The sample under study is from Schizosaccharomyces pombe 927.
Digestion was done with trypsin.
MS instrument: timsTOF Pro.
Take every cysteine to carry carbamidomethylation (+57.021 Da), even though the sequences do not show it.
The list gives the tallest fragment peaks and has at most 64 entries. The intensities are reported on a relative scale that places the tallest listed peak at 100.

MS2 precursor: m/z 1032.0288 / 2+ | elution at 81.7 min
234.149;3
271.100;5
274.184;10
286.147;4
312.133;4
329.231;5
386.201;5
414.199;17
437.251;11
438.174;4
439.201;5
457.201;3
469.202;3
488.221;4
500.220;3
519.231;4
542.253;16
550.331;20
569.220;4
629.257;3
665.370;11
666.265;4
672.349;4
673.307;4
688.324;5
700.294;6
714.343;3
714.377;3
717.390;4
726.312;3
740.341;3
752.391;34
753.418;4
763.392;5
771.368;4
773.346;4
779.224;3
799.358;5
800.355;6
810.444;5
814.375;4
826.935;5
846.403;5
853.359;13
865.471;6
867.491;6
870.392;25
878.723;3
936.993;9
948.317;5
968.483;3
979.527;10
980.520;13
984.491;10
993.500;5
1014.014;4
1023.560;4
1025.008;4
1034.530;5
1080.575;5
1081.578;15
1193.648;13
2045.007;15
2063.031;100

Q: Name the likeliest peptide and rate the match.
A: VANEQEQALTNLSDLYVR
Confidence: 99%

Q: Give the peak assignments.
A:
274.184 y2
386.201 a4
414.199 b4
437.251 y3
457.201 int QEQA
542.253 b5
550.331 y4
665.370 y5
752.391 y6
799.358 b7
800.355 b7 13C
853.359 b8-NH3
865.471 y7
870.392 b8
979.527 y8
1080.575 y9
1193.648 y10
2063.031 precursor